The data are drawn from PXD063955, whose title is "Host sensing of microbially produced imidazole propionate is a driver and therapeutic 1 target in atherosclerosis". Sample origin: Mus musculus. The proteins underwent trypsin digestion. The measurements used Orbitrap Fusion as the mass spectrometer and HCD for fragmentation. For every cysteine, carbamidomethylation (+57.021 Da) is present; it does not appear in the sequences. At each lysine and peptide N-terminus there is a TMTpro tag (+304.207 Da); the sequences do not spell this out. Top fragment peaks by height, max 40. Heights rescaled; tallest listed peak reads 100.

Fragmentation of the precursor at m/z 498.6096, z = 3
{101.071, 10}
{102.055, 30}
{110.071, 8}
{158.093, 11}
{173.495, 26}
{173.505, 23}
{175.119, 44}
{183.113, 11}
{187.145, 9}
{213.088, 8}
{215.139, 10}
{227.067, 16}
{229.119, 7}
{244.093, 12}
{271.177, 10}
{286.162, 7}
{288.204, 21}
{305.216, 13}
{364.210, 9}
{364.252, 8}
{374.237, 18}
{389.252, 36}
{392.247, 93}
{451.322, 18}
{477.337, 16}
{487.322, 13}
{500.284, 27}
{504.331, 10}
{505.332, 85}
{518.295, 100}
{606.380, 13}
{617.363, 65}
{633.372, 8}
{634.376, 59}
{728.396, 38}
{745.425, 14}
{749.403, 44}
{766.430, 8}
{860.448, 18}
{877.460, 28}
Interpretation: SLEDQVETLR
Confidence: 99%
Modified residues: only the fixed ones
Share of listed intensity explained: 84%
Cleavages seen: 9 of 9
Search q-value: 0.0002
Protein's organism: Mus musculus
Observed mass: 1492.807 Da
Peaks accounted for: 101.071 = immonium Q, 102.055 = immonium E, 158.093 = y1-NH3, 175.119 = y1, 187.145 = int. TL-CO, 215.139 = int. TL, 229.119 = int. VE, 244.093 = int. DQ, 271.177 = y2-NH3, 288.204 = y2, 305.216 = tag ion, 364.210 = y6-H2O++, 364.252 = a1, 389.252 = y3, 392.247 = b1, 477.337 = a2, 487.322 = b2-H2O, 500.284 = y4-H2O, 505.332 = b2, 518.295 = y4, 606.380 = a3, 617.363 = y5, 634.376 = b3, 728.396 = y6-NH3, 745.425 = y6, 749.403 = b4, 860.448 = y7, 877.460 = b5